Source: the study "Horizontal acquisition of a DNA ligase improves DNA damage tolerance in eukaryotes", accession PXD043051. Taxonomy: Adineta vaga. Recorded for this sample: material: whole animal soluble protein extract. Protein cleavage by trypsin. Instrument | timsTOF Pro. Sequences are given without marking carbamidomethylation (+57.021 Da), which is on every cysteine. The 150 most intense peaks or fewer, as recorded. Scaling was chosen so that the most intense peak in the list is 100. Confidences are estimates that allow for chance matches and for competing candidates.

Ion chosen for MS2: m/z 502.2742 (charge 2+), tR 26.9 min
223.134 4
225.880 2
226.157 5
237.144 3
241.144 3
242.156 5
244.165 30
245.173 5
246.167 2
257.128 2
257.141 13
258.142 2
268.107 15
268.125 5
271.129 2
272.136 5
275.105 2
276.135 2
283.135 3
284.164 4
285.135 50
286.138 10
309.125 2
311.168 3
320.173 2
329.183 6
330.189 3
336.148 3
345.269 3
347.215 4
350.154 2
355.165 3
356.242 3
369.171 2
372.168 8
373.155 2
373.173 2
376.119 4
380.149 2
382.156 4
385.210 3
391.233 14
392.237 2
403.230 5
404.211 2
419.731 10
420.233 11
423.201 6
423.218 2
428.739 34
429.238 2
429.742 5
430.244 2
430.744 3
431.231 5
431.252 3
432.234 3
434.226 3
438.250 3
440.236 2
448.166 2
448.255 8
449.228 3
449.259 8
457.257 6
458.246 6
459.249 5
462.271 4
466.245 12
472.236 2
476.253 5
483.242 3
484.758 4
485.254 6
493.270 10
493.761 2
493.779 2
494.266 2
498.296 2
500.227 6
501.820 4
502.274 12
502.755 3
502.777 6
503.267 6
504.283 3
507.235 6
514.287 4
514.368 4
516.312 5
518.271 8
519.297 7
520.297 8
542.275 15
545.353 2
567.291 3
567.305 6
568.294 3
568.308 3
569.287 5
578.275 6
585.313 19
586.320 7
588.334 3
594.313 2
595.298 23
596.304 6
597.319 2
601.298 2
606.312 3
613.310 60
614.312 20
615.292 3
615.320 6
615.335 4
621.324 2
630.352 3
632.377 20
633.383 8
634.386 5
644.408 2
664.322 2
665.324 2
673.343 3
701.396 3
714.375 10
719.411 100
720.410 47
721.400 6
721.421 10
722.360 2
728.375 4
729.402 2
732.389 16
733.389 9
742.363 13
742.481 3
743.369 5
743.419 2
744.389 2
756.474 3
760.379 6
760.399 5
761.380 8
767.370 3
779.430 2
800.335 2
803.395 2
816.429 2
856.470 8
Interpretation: unknown